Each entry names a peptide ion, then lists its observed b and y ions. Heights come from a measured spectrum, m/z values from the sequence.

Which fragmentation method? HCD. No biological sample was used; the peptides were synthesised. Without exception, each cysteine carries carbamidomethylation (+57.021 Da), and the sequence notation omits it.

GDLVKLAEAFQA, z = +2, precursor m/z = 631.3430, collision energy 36
m=173.056 i=7 <b2>
m=218.114 i=54 <y2>
m=286.140 i=100 <b3>
m=365.182 i=9 <y3>
m=385.208 i=69 <b4>
m=513.303 i=100 <b5>
m=626.387 i=47 <b6>
m=697.424 i=47 <b7>
m=826.467 i=59 <b8>
m=877.478 i=9 <y8>
m=897.504 i=99 <b9>
m=1044.572 i=14 <b10>

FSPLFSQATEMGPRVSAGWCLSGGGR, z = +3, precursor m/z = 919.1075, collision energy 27
m=175.119 i=3 <y1>
m=235.108 i=9 <b2>
m=332.160 i=3 <b3>
m=433.215 i=3 <y5>
m=445.245 i=16 <b4>
m=546.299 i=1 <y6>
m=592.313 i=7 <b5>
m=706.330 i=3 <y7>
m=730.365 i=7 <y14++>
m=758.875 i=13 <y15++>
m=824.396 i=19 <y16++>
m=824.911 i=14 <b15++>
m=878.441 i=1 <b8>
m=888.917 i=10 <y17++>
m=939.441 i=31 <y18++>
m=949.431 i=1 <y9>
m=974.959 i=37 <y19++>
m=1038.989 i=30 <y20++>
m=1082.505 i=91 <y21++>
m=1107.500 i=3 <y11>
m=1108.531 i=1 <b10>
m=1156.039 i=100 <y22++>
m=1206.568 i=1 <y12>
m=1212.581 i=21 <y23++>
m=1261.107 i=26 <y24++>
m=1262.591 i=10 <b24++>

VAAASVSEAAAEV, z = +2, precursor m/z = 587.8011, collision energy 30
m=118.086 i=100 <y1>
m=171.113 i=70 <b2>
m=242.150 i=50 <b3>
m=247.129 i=55 <y2>
m=313.187 i=30 <b4>
m=318.166 i=20 <y3>
m=389.203 i=14 <y4>
m=400.219 i=20 <b5>
m=499.287 i=25 <b6>
m=715.362 i=30 <b8>
m=786.399 i=66 <b9>
m=857.436 i=64 <b10>
m=928.473 i=20 <b11>
m=1057.516 i=18 <b12>

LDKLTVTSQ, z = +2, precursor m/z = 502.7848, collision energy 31
m=147.076 i=100 <y1>
m=229.118 i=11 <b2>
m=234.108 i=89 <y2>
m=335.156 i=24 <y3>
m=357.213 i=10 <b3>
m=434.225 i=6 <y4>
m=470.297 i=19 <b4>
m=571.345 i=25 <b5>
m=648.356 i=6 <y6>
m=670.413 i=22 <b6>
m=771.461 i=14 <b7>
m=776.451 i=14 <y7>
m=858.493 i=11 <b8>
m=891.478 i=22 <y8>